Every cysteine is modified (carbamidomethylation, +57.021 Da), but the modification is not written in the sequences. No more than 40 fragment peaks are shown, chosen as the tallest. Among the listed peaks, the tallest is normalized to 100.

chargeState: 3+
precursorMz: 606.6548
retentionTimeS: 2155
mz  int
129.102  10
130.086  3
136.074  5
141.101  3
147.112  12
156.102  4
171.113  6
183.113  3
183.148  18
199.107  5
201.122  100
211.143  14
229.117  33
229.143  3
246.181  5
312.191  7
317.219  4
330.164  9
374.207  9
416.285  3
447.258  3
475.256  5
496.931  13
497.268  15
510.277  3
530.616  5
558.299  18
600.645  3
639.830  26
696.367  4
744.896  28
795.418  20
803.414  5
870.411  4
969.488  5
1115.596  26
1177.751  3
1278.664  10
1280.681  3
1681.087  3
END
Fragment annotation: y1 +K at 147.11, y2 +V at 246.18, y3 +A at 317.22, y4 +V at 416.29, y7 +EEE at 803.41, y10 +PSK at 1115.60, y10++ at 558.30, y11 +Y at 1278.66, y11++ at 639.83, y12++ +I at 696.37, y13++ +P at 744.90, y13+++ at 496.93, y14++ +T at 795.42, y14+++ at 530.62, b2 +DI at 229.12, b3 +T at 330.16, y1-H2O at 129.10, y1-NH3 at 130.09, a2 at 201.12, p-H2O+++ at 600.65, internal VA at 171.11, internal PI-CO at 183.15, internal TP at 199.11, internal PI at 211.14, internal ITP at 312.19, internal PIY at 374.21, internal TPIY at 475.26, imm Y at 136.07, y13+++ 13C at 497.27
Top hit: DITPIYPSKEEEVAVK
Match confidence: confident
Other candidates: none found
PTMs: none; Molecular formula: C82H132N18O28; Calculated monoisotopic mass: 1816.9458 Da; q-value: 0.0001; Species: Caenorhabditis elegans; Precursor neutral mass: 1816.943 Da

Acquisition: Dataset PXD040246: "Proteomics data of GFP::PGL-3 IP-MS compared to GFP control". Sample source (organism): Caenorhabditis elegans. Conditions of this sample: material: embryos; treatment: heat stress (26 °C); extract: GFP-Trap immunoprecipitation. The proteins underwent trypsin digestion. The spectra come from Orbitrap Exploris 480, and fragmentation was by HCD.